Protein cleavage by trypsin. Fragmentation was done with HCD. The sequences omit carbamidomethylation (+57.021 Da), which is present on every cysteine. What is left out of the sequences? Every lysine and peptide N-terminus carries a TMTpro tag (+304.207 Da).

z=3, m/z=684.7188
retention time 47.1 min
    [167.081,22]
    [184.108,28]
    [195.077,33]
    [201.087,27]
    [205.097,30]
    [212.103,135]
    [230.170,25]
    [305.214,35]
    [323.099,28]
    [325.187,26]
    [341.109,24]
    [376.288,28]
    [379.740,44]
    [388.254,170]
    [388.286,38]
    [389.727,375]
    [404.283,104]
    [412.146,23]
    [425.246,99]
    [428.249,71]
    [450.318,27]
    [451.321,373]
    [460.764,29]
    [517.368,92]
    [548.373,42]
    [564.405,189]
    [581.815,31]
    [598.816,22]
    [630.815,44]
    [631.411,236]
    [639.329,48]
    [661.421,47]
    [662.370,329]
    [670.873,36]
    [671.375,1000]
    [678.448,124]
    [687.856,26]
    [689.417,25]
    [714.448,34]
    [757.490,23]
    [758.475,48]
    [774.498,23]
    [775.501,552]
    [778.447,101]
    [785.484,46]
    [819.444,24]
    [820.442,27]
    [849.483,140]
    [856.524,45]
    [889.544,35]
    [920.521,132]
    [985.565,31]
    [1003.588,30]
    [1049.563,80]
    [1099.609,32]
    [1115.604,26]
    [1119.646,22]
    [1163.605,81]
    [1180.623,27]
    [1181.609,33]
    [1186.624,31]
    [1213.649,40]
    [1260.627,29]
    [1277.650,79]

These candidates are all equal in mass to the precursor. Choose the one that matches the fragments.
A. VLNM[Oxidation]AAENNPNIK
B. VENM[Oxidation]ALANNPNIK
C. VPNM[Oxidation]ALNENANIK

VLNM[Oxidation]AAENNPNIK, listed as A. Matched b and y ions per candidate: 16 for A, 11 for B and 4 for C.

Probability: 0.99
Peak identities:
mz,ion
451.321,y1 +K
564.405,y2 +I
678.448,y3 +N
775.501,y4 +P
388.254,y4²⁺
889.544,y5 +N
1003.588,y6 +N
404.283,b1 +V
517.368,b2 +L
631.411,b3 +N
778.447,b4 +M[Oxidation]
849.483,b5 +A
920.521,b6 +A
1049.563,b7 +E
1163.605,b8 +N
1277.650,b9 +N
661.421,y3-NH3
757.490,y4-H2O
758.475,y4-NH3
379.740,y4-NH3²⁺
1115.604,y7-NH3
714.448,b4-CH4SO
785.484,b5-CH4SO
856.524,b6-CH4SO
985.565,b7-CH4SO
1099.609,b8-CH4SO
1213.649,b9-CH4SO
1260.627,b9-NH3
376.288,a1
184.108,int. NP-CO
201.087,int. AE
212.103,int. NP
325.187,int. PNI
305.214,cleaved tag